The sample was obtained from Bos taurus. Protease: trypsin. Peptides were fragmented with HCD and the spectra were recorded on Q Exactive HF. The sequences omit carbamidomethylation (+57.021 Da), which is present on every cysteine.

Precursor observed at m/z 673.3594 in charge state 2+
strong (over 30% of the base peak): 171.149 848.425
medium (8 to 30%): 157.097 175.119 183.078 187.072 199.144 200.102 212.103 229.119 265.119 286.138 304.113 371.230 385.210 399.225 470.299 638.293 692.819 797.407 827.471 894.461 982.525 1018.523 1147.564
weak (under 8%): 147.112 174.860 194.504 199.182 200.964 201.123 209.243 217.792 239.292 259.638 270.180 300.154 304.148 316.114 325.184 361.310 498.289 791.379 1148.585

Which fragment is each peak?
y1 175.12
y5 638.29
y7 848.43
y9 1018.52
y10 1147.56
b2 199.14
b4 385.21
b5 498.29
a2 171.15
a5 470.30
EG internal 187.07
VE-CO internal 201.12
VE internal 229.12
VEG internal 286.14
EGL internal 300.15
PIN internal 325.18
VEGL internal 399.23

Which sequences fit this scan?
VVEGLPINDFSR
Conf.: 99%

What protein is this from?
Malate dehydrogenase, cytoplasmic (MDH1, Q3T145), residues 299 to 310.

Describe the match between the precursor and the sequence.
The calculated value is m/z 673.3592, and the resulting error is +0.4 ppm.

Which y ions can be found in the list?
y1, y5, y7, y9 and y10.

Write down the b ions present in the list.
b2, b4 and b5.